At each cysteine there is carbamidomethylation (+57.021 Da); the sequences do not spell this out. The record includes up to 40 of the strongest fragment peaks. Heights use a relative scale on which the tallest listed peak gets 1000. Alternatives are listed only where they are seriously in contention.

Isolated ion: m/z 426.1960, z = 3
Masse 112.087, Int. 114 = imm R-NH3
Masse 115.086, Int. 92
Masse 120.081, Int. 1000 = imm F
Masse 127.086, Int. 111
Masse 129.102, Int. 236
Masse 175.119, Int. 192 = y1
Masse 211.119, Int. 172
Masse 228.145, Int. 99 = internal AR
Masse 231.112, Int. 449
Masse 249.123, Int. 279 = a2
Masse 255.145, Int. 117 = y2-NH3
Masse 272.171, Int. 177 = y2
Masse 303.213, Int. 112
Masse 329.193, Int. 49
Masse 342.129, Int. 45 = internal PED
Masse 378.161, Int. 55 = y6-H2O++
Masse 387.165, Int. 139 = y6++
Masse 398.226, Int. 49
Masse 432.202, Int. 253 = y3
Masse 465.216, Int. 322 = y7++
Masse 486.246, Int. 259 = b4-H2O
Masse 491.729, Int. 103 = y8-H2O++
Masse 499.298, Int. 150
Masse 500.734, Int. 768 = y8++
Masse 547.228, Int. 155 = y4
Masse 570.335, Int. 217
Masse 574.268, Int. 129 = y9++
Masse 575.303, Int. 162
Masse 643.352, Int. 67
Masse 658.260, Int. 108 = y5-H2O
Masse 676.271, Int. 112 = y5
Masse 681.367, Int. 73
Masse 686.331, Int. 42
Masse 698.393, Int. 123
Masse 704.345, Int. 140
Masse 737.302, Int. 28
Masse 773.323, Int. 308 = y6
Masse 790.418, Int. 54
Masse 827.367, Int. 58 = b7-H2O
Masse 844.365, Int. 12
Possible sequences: {"EFARPEDCPR": "99%"}
PTMs: only the fixed ones
Molecular formula: C53H81N17O18S
Mass error: -0.4 ppm
Backbone bonds with an ion: 9 of 9
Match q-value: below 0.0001
Protein match: Protein PRRC2B (PRRC2B, Q5JSZ5)
Location: 1114-1123
Organism: Homo sapiens
Stretches of unproven order: none

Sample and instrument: The sample under study is from Homo sapiens. Digestion of the proteins employed trypsin. Precursor fragmentation: HCD.